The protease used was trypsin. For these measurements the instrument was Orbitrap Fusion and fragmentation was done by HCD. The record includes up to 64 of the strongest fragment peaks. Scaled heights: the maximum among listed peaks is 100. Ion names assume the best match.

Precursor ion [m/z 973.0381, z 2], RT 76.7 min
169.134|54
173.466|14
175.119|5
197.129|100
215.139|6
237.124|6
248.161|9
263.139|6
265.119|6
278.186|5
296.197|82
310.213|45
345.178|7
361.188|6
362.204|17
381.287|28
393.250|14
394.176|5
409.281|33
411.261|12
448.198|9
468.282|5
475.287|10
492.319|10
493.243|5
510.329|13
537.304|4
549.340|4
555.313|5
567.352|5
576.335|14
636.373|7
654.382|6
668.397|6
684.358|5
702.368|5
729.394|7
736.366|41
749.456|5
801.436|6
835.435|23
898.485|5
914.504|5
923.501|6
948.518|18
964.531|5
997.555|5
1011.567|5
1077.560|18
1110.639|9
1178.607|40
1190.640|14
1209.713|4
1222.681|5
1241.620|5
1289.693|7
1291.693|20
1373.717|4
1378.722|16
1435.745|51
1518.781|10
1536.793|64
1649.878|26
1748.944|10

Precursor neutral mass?
M = (m/z − 1.00728) × 2 = 1944.062 Da.

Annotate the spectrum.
{"248.161": "y2", "362.204": "y3", "475.287": "y4", "576.335": "y5", "736.366": "y6", "835.435": "y7", "948.518": "y8", "1077.560": "y9", "1178.607": "y10", "1291.693": "y11", "1378.722": "y12", "1435.745": "y13", "1536.793": "y14", "1649.878": "y15", "1748.944": "y16", "923.501": "y17 2+", "197.129": "b2", "296.197": "b3", "409.281": "b4", "510.329": "b5", "567.352": "b6", "654.382": "b7", "997.555": "b10", "1110.639": "b11", "1209.713": "b12", "345.178": "y3-NH3", "1518.781": "y14-H2O", "914.504": "y17-H2O 2+", "278.186": "b3-H2O", "492.319": "b5-H2O", "549.340": "b6-H2O", "636.373": "b7-H2O", "749.456": "b8-H2O", "169.134": "a2", "381.287": "a4", "964.531": "precursor-NH3 2+", "215.139": "int. IT", "310.213": "int. PVI", "411.261": "int. PVIT", "468.282": "int. PVITG", "555.313": "int. PVITGS"}

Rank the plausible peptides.
1) VPVITGSLTELVC[Carbamidomethyl]TLNTK (prob. 99%)

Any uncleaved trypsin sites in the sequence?
None.